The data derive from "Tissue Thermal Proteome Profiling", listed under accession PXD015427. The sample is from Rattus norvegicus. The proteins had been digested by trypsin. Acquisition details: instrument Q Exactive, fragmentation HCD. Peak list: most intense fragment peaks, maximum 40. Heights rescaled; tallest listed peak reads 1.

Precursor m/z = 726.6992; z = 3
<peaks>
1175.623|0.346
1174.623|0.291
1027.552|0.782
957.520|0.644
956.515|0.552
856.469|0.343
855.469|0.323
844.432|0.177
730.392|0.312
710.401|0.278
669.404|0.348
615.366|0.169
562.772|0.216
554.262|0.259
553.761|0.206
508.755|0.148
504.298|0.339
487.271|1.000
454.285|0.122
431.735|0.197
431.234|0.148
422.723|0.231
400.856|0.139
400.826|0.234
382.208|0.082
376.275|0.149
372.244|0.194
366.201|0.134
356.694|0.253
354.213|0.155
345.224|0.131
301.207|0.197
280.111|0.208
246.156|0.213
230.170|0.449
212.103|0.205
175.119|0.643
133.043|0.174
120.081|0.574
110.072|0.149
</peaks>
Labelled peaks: 175.12 = y1 +R, 246.16 = y2 +A, 345.22 = y3 +V, 669.40 = y6 +PNL, 855.47 = y8 +EG, 956.52 = y9 +T, 1027.55 = y10 +A, 1174.62 = y11 +F, 615.37 = b4, 730.39 = b5 +D, 844.43 = b6 +N, 422.72 = b6^2, 356.69 = b5-18^2, 212.10 = PN internal, 382.21 = GPNL internal, 120.08 = Imm-F, 133.04 = Imm-C(cam), 230.17 = cleaved tag, 856.47 = y8 M+1, 957.52 = y9 M+1, 1175.62 = y11 M+1
Sequence: AADK[+229.1629]DNC[+57.0215]FATEGPNLVAR (99%)
Modifications: a TMT 6/10/11-plex tag on K4 and carbamidomethylation on C7; Chemical formula: C89[13C]4H149N26[15N]O31S; Share of listed intensity explained: 62%; Cleavages seen: 11 of 17; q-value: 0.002; Taxon: Rattus norvegicus; Measured neutral mass: 2177.076 Da